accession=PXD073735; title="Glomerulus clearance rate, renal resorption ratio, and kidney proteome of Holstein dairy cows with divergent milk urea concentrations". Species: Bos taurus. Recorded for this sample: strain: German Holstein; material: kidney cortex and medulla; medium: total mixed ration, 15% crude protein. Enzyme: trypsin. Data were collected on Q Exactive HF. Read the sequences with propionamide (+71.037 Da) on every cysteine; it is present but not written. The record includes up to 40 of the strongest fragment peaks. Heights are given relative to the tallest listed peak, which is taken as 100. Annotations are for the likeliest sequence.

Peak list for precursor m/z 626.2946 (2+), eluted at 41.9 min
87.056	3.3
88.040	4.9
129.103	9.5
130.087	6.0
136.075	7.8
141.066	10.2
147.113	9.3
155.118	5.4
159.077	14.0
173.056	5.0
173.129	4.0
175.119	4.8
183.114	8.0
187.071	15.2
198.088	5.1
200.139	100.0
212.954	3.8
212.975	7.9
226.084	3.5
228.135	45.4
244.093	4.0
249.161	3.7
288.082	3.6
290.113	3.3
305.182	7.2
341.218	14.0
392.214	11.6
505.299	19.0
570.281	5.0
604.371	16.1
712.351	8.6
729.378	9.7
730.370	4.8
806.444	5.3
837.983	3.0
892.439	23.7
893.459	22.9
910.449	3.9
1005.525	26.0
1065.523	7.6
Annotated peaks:
- y1, 147.11
- y3, 305.18
- y4, 392.21
- y5, 505.30
- y6, 604.37
- y7, 806.44
- y10, 1065.52
- b2, 187.07
- b3, 244.09
- y1-H2O, 129.10
- y1-NH3, 130.09
- b3-H2O, 226.08
- a2, 159.08
- int(DGD), 288.08
- imm. D, 88.04
Proposed peptide: ADGDSW[Oxidation]VLSGTK
Match confidence: good
Chemical formula: C53H82N14O21
Theoretical neutral mass: 1250.5779 Da
Precursor mass error: -2.6 ppm
Bond coverage: 8 of 11